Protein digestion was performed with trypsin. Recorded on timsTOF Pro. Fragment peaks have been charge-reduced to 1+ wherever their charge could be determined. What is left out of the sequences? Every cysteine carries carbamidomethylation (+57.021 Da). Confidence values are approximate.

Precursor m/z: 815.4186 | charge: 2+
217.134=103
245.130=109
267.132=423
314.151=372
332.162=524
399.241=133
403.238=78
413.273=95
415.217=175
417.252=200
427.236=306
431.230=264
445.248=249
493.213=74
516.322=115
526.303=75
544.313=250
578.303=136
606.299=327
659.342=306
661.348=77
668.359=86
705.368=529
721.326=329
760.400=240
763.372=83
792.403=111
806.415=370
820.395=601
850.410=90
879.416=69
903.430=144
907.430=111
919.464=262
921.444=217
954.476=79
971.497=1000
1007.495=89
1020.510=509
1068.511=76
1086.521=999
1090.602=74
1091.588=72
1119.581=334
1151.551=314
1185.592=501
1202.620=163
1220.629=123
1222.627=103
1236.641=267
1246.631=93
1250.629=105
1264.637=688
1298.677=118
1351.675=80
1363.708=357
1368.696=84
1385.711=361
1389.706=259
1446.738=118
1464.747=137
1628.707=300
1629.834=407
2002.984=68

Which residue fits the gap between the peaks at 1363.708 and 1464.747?
That is a gap of 101.039, so it matches threonine (T) (residue mass 101.048).

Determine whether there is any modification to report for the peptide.
None.

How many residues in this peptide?
Residue count: 15.

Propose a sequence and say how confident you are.
IMSLVDPNHSGLVTF
Certainty: 0.99

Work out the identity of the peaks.
217.134: a2 | 245.130: b2 | 267.132: y2 | 314.151: b3-H2O | 332.162: b3 | 415.217: int. SLVD | 417.252: a4 | 427.236: b4-H2O | 431.230: int. MSLV | 445.248: b4 | 493.213: int. PNHSG | 516.322: a5 | 526.303: b5-H2O | 544.313: b5 | 606.299: int. PNHSGL | 659.342: b6 | 760.400: y7 | 806.415: precursor-H2O^2 | 954.476: y9-NH3 | 971.497: y9 | 1007.495: b9 | 1068.511: y10-H2O | 1086.521: y10 | 1151.551: b11 | 1185.592: y11 | 1236.641: a12 | 1246.631: b12-H2O | 1264.637: b12 | 1298.677: y12 | 1363.708: b13 | 1368.696: y13-NH3 | 1385.711: y13 | 1446.738: b14-H2O | 1464.747: b14 | 1629.834: precursor

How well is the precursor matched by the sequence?
Against the calculated m/z of 815.4189, the error is -0.4 ppm.

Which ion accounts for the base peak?
Assignment for m/z 971.497: y9, i.e. the last 9 residues (PNHSGLVTF), charge 1+.

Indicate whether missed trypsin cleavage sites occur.
No site was missed.

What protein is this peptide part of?
Alpha-actinin-4 (ACTN4, O43707), residues 814 to 828.